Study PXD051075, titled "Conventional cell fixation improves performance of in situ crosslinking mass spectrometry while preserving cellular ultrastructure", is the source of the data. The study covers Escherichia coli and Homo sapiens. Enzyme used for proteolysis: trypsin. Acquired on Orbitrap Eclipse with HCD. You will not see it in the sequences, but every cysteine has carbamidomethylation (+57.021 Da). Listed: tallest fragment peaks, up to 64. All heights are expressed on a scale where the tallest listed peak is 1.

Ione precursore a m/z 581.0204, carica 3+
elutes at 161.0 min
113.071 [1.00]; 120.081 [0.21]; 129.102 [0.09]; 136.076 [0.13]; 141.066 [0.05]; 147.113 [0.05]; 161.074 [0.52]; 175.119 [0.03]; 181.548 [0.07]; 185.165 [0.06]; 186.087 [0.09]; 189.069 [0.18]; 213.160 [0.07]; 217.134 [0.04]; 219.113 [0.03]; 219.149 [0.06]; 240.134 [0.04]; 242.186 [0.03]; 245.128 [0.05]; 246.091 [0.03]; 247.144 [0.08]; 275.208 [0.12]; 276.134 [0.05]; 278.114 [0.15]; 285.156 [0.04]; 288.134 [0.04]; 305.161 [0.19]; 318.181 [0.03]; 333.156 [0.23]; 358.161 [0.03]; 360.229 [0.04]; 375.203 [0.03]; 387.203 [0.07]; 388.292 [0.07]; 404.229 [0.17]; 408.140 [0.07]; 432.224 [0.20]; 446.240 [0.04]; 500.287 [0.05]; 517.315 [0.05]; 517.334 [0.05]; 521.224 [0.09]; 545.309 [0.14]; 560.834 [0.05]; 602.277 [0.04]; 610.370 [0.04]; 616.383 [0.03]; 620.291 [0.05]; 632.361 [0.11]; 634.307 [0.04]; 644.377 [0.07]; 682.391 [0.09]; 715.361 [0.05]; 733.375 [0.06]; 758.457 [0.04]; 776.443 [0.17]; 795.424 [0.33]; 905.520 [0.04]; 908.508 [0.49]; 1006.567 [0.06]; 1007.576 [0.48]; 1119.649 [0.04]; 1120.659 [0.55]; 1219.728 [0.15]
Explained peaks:
* 175.119 = y1+
* 318.181 = b6++
Possible peptides:
1) VADLVHILTHLQLLR (confidence 0.55)
Observed mass: 1740.039 Da
Looks chimeric with: GMGGAFVLVLYDEIKK [z=3] - y1+ 147.113, b2+ 189.069, b3+ 246.091, y2+ 275.208, y3+ 388.292, y4+ 517.334, y5+ 632.361, b8+ 733.375, y6+ 795.424, y7+ 908.508, y8+ 1007.576, y9+ 1120.659, y10+ 1219.728